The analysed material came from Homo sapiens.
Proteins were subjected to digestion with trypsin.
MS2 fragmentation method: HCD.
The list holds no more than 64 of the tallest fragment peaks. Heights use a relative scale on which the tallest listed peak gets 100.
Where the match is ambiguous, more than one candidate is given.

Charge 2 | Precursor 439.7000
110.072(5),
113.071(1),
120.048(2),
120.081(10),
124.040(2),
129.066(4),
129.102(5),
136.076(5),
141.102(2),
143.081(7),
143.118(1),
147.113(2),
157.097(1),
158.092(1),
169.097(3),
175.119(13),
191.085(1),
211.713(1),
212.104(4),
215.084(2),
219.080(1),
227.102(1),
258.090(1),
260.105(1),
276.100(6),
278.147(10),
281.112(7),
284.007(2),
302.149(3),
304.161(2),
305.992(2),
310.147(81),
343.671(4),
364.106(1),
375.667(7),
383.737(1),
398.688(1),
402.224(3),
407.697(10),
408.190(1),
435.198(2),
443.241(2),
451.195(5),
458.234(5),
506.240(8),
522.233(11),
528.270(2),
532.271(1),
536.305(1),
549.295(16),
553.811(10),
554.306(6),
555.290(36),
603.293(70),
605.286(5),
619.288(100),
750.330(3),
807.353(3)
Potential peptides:
  AGMPAM[Oxidation]ER - low
  AGM[Oxidation]PAMER - very low
Protein: RELT-like protein 2 (RELL2, Q8NC24)
Protein's organism: Homo sapiens
Measured neutral mass: 877.385 Da
Peak annotations, taking the likeliest candidate: 175.119 is y1 | 304.161 is y2 | 451.195 is y3 | 522.233 is y4 | 619.288 is y5 | 310.147 is y5(2+) | 750.330 is y6 | 375.667 is y6(2+) | 807.353 is y7 | 129.066 is b2 | 260.105 is b3 | 158.092 is y1-NH3 | 458.234 is y4-CH4SO | 555.290 is y5-CH4SO | 278.147 is y5-CH4SO(2+) | 343.671 is y6-CH4SO(2+) | 407.697 is precursor-CH4SO(2+) | 141.102 is PA-CO internal | 169.097 is PA internal | 191.085 is AM[Oxidation]-CO internal | 219.080 is AM[Oxidation] internal